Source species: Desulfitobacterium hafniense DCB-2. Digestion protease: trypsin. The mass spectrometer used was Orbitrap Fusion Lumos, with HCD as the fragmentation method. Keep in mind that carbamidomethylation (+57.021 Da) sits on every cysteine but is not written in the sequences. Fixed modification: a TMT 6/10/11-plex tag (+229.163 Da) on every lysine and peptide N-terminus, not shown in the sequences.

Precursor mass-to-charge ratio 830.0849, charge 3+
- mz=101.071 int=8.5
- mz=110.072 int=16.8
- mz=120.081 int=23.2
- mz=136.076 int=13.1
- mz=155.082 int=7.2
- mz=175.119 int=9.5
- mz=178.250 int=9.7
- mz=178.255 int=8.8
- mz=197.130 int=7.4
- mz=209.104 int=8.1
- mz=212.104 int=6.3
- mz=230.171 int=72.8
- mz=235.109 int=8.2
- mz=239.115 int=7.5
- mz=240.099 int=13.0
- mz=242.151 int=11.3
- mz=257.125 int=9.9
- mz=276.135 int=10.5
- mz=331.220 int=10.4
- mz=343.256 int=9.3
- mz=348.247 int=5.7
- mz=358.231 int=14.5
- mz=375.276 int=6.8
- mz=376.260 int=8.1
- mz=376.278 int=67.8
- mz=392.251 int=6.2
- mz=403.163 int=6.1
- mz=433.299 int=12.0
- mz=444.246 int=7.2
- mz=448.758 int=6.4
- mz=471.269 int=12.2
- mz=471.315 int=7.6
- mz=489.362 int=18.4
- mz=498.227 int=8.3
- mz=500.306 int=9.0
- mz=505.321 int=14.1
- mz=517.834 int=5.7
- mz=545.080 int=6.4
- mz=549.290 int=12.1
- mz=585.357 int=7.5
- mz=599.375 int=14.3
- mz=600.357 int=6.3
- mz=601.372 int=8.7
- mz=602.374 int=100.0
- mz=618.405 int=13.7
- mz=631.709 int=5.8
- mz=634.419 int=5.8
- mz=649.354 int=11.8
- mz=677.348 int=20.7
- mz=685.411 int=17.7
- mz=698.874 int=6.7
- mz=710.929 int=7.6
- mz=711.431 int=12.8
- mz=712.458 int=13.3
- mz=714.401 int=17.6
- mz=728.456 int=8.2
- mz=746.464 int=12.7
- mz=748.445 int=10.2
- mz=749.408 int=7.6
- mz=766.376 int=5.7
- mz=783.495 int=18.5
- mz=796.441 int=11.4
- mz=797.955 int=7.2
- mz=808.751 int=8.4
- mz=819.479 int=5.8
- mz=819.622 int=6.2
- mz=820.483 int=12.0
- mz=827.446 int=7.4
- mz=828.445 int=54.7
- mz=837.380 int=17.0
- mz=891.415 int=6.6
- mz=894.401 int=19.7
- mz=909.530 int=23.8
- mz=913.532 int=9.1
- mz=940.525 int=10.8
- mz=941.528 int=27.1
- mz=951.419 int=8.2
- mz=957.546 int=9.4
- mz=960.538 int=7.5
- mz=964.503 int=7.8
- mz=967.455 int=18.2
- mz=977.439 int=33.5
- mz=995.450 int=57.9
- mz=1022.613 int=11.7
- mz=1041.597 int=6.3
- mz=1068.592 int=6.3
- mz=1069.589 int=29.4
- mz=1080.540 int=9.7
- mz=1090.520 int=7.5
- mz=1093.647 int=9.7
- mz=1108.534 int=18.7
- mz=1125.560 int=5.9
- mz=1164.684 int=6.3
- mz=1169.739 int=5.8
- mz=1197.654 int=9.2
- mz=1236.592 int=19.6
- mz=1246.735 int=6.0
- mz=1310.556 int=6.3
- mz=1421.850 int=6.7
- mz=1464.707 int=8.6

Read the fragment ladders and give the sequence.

The precursor ion (m/z 830.0849, charge 3+) has a neutral mass of 2487.233 Da.

y ladder (C-terminus first), start = water + proton (19.018):
y1 376.278: +357.260 = K(+229.16)
y2 505.321: +129.043 = E
y3 602.374: +97.053 = P
y4 749.408: +147.034 = M(+15.99)
How far from the last y ion to MH+? 1738.83 = an unassigned stretch

b ions in order from the N-terminus, measured from a proton (1.007):
b1 331.220: +330.213 = T with the terminal +229.16
b? 549.290: +218.070 = perhaps A + M(+15.99), or M + S (order unknown)
b? 677.348: +128.058 = Q
b? 837.380: +160.032 = C(+57.02)
b? 894.401: +57.021 = G
b? 995.450: +101.049 = T
b? 1108.534: +113.084 = L/I
b? 1236.592: +128.058 = Q
b? 1464.707: +228.115 = perhaps D + L/I, or E + V (order unknown)

From b 1464.707, y 749.408 and the neutral mass: 275.13 = perhaps F + Q (order unknown)

That gives T(218.070 Da)QCGTLQ(228.115 Da)(275.13 Da)M(ox)PEK; these steps do not settle the rest. L is written for L/I.

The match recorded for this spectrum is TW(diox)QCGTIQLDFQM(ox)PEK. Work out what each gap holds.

W(diox) weighs 218.069, for the gap of 218.070.
LD weighs 228.111, for the gap of 228.115.
FQ weighs 275.127, for the gap of 275.13.
Its calculated mass is 2487.218 Da, and the precursor gives 2487.233.

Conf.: 0.90
Assigned peaks: Imm-Q (101.071); Imm-F (120.081); cleaved tag (230.171); b1 (331.220); y1 (376.278); y2 (505.321); b2 (549.290); y3 (602.374); a3 (649.354); b3 (677.348); y4-CH4SO (685.411); y4 (749.408); precursor-CH4SO+++ (808.751); b4 (837.380); b5 (894.401); y6-CH4SO (960.538); a6 (967.455); b6-H2O (977.439); b6 (995.450); a7 (1080.540); b7-H2O (1090.520); b7 (1108.534); b8 (1236.592); b10 (1464.707)